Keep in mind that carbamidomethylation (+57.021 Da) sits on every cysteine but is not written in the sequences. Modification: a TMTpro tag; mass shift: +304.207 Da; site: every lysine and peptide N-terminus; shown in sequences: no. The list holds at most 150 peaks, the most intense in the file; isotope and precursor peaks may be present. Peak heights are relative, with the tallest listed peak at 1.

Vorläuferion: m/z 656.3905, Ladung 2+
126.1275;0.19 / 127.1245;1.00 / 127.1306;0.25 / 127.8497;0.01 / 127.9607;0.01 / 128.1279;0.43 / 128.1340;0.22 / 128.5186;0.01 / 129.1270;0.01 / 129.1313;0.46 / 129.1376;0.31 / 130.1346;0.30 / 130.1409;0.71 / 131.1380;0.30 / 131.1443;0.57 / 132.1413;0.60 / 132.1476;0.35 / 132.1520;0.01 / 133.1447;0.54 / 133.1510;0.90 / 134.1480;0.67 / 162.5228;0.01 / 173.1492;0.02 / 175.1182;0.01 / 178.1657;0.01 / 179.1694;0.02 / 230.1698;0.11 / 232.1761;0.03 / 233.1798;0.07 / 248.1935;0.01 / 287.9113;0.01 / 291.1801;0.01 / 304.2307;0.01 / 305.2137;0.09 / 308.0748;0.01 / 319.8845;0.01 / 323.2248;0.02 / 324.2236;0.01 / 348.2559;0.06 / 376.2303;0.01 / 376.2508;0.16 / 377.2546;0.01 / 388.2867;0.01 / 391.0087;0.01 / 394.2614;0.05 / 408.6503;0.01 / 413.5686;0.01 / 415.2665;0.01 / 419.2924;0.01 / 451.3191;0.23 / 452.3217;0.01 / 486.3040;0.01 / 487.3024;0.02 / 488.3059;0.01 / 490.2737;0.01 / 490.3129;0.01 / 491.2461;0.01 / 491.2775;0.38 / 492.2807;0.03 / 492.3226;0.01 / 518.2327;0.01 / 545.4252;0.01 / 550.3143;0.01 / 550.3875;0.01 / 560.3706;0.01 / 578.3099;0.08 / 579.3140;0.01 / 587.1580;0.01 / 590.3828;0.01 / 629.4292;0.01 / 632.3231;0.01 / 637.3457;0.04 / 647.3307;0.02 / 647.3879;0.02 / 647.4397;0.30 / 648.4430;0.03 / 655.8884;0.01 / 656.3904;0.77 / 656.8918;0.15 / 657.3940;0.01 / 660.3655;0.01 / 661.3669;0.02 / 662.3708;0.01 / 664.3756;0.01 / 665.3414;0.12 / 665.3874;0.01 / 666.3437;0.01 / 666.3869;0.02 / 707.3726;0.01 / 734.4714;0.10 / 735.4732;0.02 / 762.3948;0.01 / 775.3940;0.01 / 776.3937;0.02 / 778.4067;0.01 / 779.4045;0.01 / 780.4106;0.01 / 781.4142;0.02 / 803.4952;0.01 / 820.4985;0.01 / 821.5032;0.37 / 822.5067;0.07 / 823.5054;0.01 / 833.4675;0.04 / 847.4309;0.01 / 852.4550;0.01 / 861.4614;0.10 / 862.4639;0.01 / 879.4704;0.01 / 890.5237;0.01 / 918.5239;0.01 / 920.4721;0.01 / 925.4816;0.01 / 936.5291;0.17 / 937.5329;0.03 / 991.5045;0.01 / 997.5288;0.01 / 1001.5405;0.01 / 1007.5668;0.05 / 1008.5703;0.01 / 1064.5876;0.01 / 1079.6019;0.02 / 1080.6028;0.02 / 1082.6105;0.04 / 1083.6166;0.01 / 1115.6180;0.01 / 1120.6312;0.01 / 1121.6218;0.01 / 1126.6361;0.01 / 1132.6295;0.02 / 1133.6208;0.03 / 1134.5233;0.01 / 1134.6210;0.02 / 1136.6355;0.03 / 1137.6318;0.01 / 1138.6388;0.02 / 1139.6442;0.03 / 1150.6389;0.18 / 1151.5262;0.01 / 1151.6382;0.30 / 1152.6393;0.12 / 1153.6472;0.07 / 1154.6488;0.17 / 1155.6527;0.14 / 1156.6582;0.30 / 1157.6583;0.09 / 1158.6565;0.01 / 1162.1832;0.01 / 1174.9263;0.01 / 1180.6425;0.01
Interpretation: ADSSPVK
Conf.: near certain
Modified residues: only the fixed ones
Calculated mass: 1310.7691 Da
Precursor error: -2.0 ppm
Explained intensity: 81%
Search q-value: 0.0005
Fragment ions: tag reporter at 126.1275, tag reporter at 127.1245, tag reporter at 127.1306, tag reporter at 128.1279, tag reporter at 128.1340, tag reporter at 129.1270, tag reporter at 129.1313, tag reporter at 129.1376, tag reporter at 130.1346, tag reporter at 130.1409, tag reporter at 131.1380, tag reporter at 131.1443, tag reporter at 132.1413, tag reporter at 132.1476, tag reporter at 132.1520, tag reporter at 133.1447, tag reporter at 133.1510, tag reporter at 134.1480, whole tag at 305.2137, a1 at 348.2559, b1 at 376.2508, b1 isotope at 377.2546, y1 at 451.3191, y1 isotope at 452.3217, b2 at 491.2775, b2 isotope at 492.2807, a3 at 550.3143, y2 at 550.3875, b3 at 578.3099, b3 isotope at 579.3140, y3-H2O at 629.4292, a4 at 637.3457, b4-H2O at 647.3307, parent-H2O 2+ at 647.3879, y3 at 647.4397, y3 isotope at 648.4430, parent 2+ at 656.3904, parent 2+ isotope at 656.8918, parent 2+ 2nd isotope at 657.3940, b4 at 665.3414, b4 isotope at 666.3437, y4 at 734.4714, y4 isotope at 735.4732, b5 at 762.3948, y5-H2O at 803.4952, y5 at 821.5032, y5 isotope at 822.5067, y5 2nd isotope at 823.5054, a6 at 833.4675, b6 at 861.4614, b6 isotope at 862.4639, y6-H2O at 918.5239, y6 at 936.5291, y6 isotope at 937.5329

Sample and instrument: Species of origin: Homo sapiens. The enzyme used for digestion was trypsin. MS instrument: Orbitrap Exploris 480 | fragmentation: HCD.